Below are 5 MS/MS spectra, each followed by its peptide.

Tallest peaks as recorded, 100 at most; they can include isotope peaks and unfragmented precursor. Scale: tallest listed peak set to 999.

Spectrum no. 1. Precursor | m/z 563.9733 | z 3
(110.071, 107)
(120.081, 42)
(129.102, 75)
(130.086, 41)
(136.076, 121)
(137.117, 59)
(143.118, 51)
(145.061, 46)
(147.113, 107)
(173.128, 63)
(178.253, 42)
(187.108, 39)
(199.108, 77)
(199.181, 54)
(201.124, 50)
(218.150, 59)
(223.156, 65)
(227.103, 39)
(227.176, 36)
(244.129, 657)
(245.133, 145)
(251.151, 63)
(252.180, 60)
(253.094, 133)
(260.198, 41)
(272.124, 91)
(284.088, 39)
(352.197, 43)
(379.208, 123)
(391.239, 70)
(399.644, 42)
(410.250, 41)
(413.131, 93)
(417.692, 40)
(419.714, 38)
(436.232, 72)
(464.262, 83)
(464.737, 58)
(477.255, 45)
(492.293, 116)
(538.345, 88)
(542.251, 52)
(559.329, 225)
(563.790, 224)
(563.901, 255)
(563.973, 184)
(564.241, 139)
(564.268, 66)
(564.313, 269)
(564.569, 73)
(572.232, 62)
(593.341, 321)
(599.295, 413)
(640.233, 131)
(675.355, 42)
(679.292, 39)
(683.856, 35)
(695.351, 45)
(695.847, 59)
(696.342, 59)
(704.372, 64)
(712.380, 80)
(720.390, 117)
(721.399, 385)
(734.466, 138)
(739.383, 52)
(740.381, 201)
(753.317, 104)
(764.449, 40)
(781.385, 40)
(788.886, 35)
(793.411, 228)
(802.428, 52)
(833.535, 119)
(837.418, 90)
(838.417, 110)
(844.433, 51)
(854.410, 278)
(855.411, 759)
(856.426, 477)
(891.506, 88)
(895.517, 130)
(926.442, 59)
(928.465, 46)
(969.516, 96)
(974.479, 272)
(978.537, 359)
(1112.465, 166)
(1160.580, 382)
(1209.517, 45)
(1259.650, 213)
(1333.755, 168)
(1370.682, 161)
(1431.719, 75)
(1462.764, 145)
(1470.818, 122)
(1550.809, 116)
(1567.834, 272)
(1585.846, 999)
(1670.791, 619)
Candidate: HIANYISGIQTIGHR(+10), 0.99
Monoisotopic mass: 1688.8986 Da
Error: -0.3 ppm
Explained intensity: 27%
Bond coverage: 10 of 14
Order not fixed by the main ion series: H1-I2, A3-N4, G13-R15
Assignments:
- b8, 856.426
- b5, 599.295
- y6, 721.399
- y9, 978.537
- y5, 593.341
- precursor^3+i, 564.313
- precursor^3, 563.973
- y3, 379.208
- imm Y, 136.076
- y13^2, 720.390
- y4, 492.293
- b8-H2O, 838.417
- imm H, 110.071
- b9, 969.516
- y8, 891.506
- b6, 712.380
- b4, 436.232
- a2, 223.156
- y6-NH3, 704.372
- b2, 251.151
- b6-NH3, 695.351
- y6-H2O^2, 352.197
- b8-H2O^2, 419.714

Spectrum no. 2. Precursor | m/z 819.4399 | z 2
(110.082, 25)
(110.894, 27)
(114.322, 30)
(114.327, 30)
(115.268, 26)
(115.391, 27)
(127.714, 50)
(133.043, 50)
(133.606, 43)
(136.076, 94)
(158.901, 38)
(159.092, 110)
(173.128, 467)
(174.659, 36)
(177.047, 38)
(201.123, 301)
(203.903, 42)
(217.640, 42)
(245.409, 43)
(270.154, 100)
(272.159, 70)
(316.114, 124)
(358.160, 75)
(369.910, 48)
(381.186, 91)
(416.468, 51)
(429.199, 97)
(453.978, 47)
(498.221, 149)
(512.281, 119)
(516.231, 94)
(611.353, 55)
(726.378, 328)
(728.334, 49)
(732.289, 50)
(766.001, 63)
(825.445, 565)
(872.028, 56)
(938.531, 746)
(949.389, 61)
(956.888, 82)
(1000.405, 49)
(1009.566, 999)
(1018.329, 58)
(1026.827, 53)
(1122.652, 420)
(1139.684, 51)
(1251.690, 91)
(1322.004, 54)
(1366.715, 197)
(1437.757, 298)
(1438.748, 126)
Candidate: SLADELALVDVLEDK(+8), 0.99
Monoisotopic mass: 1636.8651 Da
Error: +0.1 ppm
Explained intensity: 78%
Bond coverage: 11 of 14
Order not fixed by the main ion series: S1-L2, L12-E13, D14-K15
Assignments:
- y9, 1009.566
- y8, 938.531
- y7, 825.445
- a2, 173.128
- y10, 1122.652
- y6, 726.378
- b2, 201.123
- y13, 1437.757
- y12, 1366.715
- b5-H2O, 498.221
- y13+i, 1438.748
- internal ADE, 316.114
- y4, 512.281
- y2, 270.154
- internal LADE, 429.199
- b5, 516.231
- y3-H2O, 381.186
- y11, 1251.690
- internal DEL, 358.160
- b3, 272.159
- y5, 611.353

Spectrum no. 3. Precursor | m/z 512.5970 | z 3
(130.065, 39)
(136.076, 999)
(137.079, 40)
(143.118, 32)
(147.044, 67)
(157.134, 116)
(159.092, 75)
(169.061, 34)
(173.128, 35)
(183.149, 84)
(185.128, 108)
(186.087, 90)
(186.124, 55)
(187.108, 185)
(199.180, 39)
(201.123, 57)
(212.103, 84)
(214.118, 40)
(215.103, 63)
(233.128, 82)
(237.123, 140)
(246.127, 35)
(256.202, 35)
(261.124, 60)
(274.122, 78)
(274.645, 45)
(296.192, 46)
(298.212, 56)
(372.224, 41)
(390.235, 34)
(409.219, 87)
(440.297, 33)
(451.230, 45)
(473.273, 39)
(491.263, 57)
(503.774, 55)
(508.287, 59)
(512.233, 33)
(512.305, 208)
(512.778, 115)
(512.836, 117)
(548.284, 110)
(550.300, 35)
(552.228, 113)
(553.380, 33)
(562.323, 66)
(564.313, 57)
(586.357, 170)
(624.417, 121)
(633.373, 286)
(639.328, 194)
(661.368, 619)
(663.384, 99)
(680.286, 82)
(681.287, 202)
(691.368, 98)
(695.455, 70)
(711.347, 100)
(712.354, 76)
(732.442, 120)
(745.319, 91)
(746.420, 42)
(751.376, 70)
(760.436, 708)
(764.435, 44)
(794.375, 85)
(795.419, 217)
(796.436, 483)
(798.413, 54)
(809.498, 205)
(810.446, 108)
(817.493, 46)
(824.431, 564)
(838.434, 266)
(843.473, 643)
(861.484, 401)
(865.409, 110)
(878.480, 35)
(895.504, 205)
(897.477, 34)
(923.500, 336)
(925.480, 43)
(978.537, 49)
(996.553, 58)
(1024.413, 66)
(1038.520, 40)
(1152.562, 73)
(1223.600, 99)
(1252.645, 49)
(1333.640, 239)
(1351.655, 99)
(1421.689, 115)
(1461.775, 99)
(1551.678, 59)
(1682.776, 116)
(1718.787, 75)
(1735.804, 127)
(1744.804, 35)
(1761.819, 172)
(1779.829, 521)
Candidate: LAQANGWGVMVSHR(+10), 0.90
Monoisotopic mass: 1534.7702 Da
Error: -0.7 ppm
Explained intensity: 11%
Bond coverage: 9 of 13
Order not fixed by the main ion series: L1-A2, G6-W7, G8-V9, S12-H13
Assignments:
- b13-H2O, 1333.640
- y7, 795.419
- y5, 639.328
- a2, 157.134
- b2, 185.128
- y11, 1223.600
- b13, 1351.655
- y3, 409.219
- imm W, 159.092
- y10, 1152.562
- y4, 508.287
- y12^3, 451.230
- y9, 1038.520

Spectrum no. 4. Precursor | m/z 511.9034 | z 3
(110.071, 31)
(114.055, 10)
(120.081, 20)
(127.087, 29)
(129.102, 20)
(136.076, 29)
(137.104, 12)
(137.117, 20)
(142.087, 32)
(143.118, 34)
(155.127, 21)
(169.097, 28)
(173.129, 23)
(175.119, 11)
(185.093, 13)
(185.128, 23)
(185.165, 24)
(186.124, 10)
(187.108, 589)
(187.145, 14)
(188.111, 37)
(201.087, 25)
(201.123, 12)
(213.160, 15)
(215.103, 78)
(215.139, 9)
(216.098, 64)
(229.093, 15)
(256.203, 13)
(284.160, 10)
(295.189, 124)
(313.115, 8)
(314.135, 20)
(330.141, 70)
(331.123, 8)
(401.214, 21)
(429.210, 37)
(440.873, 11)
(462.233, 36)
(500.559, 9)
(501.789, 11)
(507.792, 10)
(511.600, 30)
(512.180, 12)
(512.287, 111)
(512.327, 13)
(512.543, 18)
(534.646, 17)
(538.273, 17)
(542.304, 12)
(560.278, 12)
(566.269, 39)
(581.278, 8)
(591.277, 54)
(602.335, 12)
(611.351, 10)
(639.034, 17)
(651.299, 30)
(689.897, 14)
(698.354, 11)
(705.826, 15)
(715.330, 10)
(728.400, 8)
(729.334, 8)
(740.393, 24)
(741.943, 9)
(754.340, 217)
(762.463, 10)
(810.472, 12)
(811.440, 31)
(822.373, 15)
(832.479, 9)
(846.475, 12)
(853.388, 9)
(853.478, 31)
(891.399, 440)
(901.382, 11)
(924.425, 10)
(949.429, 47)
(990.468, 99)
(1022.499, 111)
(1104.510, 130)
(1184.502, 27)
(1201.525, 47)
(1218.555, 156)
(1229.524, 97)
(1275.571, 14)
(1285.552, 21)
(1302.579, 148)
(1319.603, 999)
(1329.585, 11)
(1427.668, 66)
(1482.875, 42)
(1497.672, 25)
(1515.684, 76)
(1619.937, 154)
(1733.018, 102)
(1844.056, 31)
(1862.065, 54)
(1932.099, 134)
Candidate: DVTNNVHYENYR(+10), 0.99
Monoisotopic mass: 1532.6883 Da
Error: +0.0 ppm
Explained intensity: 61%
Bond coverage: 9 of 11
Order not fixed by the main ion series: D1-V2, N10-Y11
Assignments:
- y10, 1319.603
- a2, 187.108
- y6, 891.399
- y5, 754.340
- y9, 1218.555
- y10-NH3, 1302.579
- y8, 1104.510
- y7, 990.468
- b2, 215.103
- internal TNN, 330.141
- internal TN, 216.098
- y4, 591.277
- y9-NH3, 1201.525
- a2+i, 188.111
- internal VTNN, 429.210
- y3, 462.233
- imm H, 110.071
- y10-H2O^2, 651.299
- imm Y, 136.076
- internal VT-CO, 173.129
- y1, 185.128
- internal NN, 229.093
- internal VT, 201.123

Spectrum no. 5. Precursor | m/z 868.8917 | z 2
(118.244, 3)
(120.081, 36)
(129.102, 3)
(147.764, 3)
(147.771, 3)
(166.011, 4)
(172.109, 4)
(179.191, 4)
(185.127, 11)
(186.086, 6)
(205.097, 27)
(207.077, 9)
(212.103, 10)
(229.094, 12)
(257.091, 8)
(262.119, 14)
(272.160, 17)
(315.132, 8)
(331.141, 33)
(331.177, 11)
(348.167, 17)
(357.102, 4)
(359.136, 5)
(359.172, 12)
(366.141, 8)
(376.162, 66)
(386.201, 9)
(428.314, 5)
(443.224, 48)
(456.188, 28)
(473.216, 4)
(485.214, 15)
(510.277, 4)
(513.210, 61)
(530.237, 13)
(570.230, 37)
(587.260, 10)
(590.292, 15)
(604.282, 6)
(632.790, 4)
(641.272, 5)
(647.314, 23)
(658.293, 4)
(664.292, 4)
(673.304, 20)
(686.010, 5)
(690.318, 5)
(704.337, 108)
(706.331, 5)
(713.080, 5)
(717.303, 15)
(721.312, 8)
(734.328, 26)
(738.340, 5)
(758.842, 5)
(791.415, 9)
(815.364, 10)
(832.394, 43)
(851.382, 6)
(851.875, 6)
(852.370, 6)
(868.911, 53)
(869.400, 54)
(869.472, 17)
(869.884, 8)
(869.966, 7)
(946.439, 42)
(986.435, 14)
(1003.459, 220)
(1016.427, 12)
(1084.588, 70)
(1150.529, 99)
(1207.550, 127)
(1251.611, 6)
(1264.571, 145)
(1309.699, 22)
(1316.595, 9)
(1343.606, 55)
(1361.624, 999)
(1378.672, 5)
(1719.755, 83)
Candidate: FGGNPGGFGNQGGFGNSR(+10), 0.99
Monoisotopic mass: 1735.7690 Da
Error: -0.1 ppm
Explained intensity: 81%
Bond coverage: 16 of 17
Order not fixed by the main ion series: F1-G2
Assignments:
- y14, 1361.624
- y10, 1003.459
- y13, 1264.571
- y12, 1207.550
- y7, 704.337
- y11, 1150.529
- b4, 376.162
- b6-NH3, 513.210
- y14-H2O, 1343.606
- y4, 443.224
- y8, 832.394
- y9, 946.439
- b7-NH3, 570.230
- imm F, 120.081
- b5-NH3, 456.188
- b2, 205.097
- b8, 734.328
- y6, 647.314
- a4, 348.167
- y2, 272.160
- y5, 590.292
- b8-NH3, 717.303
- y10-NH3, 986.435
- b3, 262.119
- b6, 530.237
- internal GGN, 229.094
- b11-NH3, 1016.427
- internal PGGF, 359.172
- y1, 185.127
- y8-NH3, 815.364
- b7, 587.260
- internal NP, 212.103
- y3, 386.201
- y12^2, 604.282
- internal QG, 186.086
- b4-NH3, 359.136
- y15^2, 738.340
- a8, 706.331
- y13^2, 632.790
- b5, 473.216

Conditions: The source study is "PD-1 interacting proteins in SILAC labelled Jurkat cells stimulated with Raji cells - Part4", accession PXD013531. The origin of the sample is Homo sapiens. Recorded for this sample: strain: Jurkat T cells with heavy-labelled Raji B cells; material: PD-1-OST affinity-purified complexes from cell lysate; extract: Strep-Tactin affinity purification. Enzymatic digestion was performed using trypsin. Tandem mass spectra were obtained on Orbitrap Fusion Lumos. These are deconvoluted peaks, so an ion of higher charge, the precursor included, can appear at its 1+ m/z.